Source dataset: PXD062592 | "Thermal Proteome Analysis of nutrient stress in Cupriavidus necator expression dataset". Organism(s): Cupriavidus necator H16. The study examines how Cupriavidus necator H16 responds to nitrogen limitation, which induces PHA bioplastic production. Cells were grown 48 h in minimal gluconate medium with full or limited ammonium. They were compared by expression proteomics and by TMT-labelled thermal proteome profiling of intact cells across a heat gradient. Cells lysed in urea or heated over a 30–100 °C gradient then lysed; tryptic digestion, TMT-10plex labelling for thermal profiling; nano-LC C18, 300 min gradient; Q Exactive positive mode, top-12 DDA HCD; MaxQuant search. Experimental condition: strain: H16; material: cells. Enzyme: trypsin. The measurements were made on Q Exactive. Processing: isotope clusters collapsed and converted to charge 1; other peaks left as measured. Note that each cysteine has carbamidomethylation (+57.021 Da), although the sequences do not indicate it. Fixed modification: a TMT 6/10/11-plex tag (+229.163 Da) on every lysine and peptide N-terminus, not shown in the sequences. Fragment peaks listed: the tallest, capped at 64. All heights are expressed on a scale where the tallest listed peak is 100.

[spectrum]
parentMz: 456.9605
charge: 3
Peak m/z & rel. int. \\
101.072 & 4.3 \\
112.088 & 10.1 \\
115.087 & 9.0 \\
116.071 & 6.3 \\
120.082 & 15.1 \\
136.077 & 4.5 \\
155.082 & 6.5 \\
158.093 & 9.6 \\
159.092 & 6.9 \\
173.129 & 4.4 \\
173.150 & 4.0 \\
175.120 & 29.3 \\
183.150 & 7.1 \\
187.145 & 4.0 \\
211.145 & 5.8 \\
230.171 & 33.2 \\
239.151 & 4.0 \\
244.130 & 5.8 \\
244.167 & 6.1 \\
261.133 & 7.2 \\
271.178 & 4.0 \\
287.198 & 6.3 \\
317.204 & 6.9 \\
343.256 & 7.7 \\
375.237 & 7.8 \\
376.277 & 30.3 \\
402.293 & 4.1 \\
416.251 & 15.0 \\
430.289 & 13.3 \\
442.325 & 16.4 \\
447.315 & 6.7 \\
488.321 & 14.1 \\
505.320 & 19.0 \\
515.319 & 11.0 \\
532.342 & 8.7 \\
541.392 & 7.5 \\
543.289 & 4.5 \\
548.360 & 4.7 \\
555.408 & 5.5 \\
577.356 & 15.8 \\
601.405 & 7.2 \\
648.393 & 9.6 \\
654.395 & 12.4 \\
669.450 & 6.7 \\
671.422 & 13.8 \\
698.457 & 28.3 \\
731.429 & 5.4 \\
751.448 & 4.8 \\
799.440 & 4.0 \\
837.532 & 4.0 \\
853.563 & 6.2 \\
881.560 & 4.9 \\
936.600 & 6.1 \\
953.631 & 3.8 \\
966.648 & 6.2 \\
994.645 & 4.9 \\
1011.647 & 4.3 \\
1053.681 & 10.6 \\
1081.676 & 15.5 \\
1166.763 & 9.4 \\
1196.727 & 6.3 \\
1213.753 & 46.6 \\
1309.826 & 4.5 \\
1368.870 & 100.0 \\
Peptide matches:
* WVRPLLSLR [99%]
Mods: only the fixed ones
Molecular formula: C62[13C]4H110N17[15N]O13
Error: -0.6 ppm
Bond coverage: 8 of 8
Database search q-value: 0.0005
Protein: Cell division protein ZapD (zapD, Q0K6N8)
Location: 155-163
Fragment assignments: immonium R-NH3 at 112.088, y1-NH3 at 158.093, immonium W at 159.092, y1 at 175.120, tag ion at 230.171, y2-NH3 at 271.178, y3 at 375.237, b1 at 416.251, y4 at 488.321, b2 at 515.319, y5 at 601.405, b3-NH3 at 654.395, b3 at 671.422, y6 at 698.457, b4-NH3 at 751.448, y7-NH3 at 837.532, a5 at 853.563, b5 at 881.560, y8-NH3 at 936.600, y8 at 953.631, a6 at 966.648, b6 at 994.645, a7 at 1053.681, b7 at 1081.676, prec at 1368.870